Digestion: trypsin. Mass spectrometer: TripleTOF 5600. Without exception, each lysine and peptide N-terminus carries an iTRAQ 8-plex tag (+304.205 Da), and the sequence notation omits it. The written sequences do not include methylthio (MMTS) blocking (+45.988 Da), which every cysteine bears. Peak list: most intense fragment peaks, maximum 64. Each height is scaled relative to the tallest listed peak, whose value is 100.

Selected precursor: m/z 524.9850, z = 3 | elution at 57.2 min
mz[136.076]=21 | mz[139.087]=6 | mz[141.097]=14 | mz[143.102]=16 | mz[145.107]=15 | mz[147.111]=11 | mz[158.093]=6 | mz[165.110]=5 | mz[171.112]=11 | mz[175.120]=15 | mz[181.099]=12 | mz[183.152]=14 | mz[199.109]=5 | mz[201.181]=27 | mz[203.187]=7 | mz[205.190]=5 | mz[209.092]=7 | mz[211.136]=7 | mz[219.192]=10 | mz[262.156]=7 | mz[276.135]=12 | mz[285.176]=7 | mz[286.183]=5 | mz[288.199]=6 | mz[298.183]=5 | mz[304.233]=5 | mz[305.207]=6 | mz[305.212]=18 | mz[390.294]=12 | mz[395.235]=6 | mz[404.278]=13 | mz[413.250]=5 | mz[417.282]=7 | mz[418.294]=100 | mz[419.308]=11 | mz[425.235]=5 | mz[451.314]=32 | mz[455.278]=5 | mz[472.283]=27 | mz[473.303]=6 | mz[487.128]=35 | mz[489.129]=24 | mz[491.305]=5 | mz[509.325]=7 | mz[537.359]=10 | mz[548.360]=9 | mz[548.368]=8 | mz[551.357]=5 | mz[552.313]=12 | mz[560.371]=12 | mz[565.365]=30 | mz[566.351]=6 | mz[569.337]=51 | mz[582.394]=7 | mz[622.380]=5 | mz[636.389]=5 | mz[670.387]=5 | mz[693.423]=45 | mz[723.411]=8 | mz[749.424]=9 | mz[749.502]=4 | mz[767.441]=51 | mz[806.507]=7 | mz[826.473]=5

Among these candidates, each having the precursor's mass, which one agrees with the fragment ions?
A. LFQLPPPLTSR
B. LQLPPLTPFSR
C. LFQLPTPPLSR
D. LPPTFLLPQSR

Option C. Matched b and y ions: 8 for A, 3 for B, 11 for C and 3 for D.

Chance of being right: 99%
Peak assignments:
418.29 → b1
569.34 → y5
767.44 → y7
693.42 → b3
565.37 → b2
472.28 → y4
305.21 → tag ion
175.12 → y1
181.10 → internal-PT-H2O
390.29 → a1
276.14 → internal-FQ
552.31 → y5-NH3
171.11 → internal-PT-CO
749.42 → y7-H2O
806.51 → b4
262.16 → y2
285.18 → y5++
158.09 → y1-NH3
670.39 → y6
199.11 → internal-PT